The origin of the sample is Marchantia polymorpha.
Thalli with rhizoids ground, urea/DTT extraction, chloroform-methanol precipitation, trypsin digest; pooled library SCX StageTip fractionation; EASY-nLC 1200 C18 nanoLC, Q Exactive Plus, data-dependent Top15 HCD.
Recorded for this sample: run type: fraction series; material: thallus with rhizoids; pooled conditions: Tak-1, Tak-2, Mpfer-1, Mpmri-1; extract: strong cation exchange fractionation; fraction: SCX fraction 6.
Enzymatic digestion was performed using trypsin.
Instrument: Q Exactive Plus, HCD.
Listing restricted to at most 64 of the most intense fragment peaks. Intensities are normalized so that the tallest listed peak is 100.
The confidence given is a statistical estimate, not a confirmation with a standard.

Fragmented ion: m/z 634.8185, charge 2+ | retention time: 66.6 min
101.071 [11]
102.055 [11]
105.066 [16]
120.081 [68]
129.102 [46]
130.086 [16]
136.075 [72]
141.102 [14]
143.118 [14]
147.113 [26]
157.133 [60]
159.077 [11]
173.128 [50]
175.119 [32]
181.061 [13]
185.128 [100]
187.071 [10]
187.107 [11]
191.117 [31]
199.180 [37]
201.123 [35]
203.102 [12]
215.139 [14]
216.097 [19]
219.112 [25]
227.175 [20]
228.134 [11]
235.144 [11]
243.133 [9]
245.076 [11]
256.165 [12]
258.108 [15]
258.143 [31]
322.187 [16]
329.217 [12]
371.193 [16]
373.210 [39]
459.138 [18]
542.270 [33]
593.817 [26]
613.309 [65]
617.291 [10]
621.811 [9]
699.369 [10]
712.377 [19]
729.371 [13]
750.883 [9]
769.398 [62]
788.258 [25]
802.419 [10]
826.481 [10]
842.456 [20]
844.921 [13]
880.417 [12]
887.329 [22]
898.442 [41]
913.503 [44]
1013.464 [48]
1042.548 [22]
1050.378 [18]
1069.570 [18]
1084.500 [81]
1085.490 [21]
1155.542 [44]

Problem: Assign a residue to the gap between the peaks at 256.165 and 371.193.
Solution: The gap amounts to 115.028; the matching residue is aspartate (D) at residue mass 115.027.

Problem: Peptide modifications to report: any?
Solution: No reportable modification.

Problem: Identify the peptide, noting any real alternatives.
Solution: IAADEGVAGFYR
Estimated probability: 99%

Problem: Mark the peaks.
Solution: y1 175.119; y4 542.270; y5 613.309; y6 712.377; y7 769.398; y8 898.442; y9 1013.464; y10 1084.500; y11 1155.542; b2 185.128; b3 256.165; b4 371.193; a2 157.133; internal AD-CO 159.077; internal AD 187.071; internal GVA 228.134; internal DE 245.076; internal AAD 258.108; immonium E 102.055; immonium F 120.081; immonium Y 136.075

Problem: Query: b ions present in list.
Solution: b2, b3 and b4.

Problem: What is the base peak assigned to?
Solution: The ion at m/z 185.128 is b2, corresponding to the first 2 residues (IA), charge 1+.

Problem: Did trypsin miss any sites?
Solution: No missed sites.